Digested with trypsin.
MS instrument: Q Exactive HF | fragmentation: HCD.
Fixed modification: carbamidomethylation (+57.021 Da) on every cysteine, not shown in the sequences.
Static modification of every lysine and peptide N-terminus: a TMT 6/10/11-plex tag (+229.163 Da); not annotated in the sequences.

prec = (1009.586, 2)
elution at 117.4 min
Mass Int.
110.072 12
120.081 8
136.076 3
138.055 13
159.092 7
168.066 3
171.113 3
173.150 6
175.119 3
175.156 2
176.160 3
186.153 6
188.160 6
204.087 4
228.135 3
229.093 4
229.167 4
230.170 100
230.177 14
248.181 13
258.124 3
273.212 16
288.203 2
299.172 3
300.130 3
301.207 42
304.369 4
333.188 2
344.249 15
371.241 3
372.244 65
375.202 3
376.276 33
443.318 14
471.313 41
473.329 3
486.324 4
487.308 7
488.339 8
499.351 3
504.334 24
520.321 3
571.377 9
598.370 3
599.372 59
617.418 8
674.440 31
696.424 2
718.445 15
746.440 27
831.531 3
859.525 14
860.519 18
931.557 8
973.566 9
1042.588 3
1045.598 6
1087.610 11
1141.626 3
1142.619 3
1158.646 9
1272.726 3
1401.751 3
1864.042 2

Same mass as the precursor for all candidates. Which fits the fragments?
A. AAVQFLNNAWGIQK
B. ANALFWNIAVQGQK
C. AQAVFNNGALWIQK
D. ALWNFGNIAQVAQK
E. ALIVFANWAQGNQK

Choice A (AAVQFLNNAWGIQK). Matching the b and y ions to the spectrum gives 18 for A, 7 for B, 8 for C, 4 for D and 3 for E.

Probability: 99%
Assignments:
- 120.081: imm(F)
- 159.092: imm(W)
- 171.113: internal AV
- 228.135: internal VQ
- 229.093: internal NN
- 230.170: intact tag
- 258.124: internal AW
- 273.212: a1+
- 299.172: internal AVQ
- 300.130: internal NNA
- 301.207: b1+
- 344.249: a2+
- 372.244: b2+
- 375.202: internal VQF
- 376.276: y1+
- 443.318: a3+
- 471.313: b3+
- 486.324: y2-H2O+
- 487.308: y2-NH3+
- 504.334: y2+
- 571.377: a4+
- 599.372: b4+
- 617.418: y3+
- 674.440: y4+
- 718.445: a5+
- 746.440: b5+
- 831.531: a6+
- 859.525: b6+
- 860.519: y5+
- 931.557: y6+
- 973.566: b7+
- 1045.598: y7+
- 1087.610: b8+
- 1141.626: b9-NH3+
- 1142.619: y8-NH3+
- 1158.646: b9+
- 1272.726: y9+
- 1401.751: b11+